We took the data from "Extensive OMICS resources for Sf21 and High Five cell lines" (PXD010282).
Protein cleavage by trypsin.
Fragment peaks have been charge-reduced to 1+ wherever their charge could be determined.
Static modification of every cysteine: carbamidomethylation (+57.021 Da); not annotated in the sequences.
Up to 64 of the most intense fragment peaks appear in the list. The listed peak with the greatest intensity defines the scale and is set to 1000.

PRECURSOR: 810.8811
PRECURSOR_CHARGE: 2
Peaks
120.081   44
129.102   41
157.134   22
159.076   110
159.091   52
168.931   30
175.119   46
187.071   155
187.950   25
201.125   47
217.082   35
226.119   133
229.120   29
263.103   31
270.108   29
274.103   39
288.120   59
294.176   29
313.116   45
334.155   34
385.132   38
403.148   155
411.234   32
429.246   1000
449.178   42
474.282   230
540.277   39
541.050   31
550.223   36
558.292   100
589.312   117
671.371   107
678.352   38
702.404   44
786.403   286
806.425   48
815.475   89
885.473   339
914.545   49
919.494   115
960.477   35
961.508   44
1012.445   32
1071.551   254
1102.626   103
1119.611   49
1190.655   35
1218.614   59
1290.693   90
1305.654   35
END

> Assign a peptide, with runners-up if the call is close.
DATDFWVDLEPQGK
Probability correct: 99%

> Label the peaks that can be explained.
120.081 → imm(F)
129.102 → y1-18
159.076 → a2
159.091 → imm(W)
187.071 → b2
201.125 → internal-DL-28
217.082 → internal-TD
226.119 → internal-PQ
229.120 → internal-DL
263.103 → internal-DF
270.108 → b3-18
288.120 → b3
334.155 → internal-FW
385.132 → b4-18
403.148 → b4
411.234 → y4-18
429.246 → y4
540.277 → y5-18
550.223 → b5
558.292 → y5
671.371 → y6
786.403 → y7
885.473 → y8
1071.551 → y9
1218.614 → y10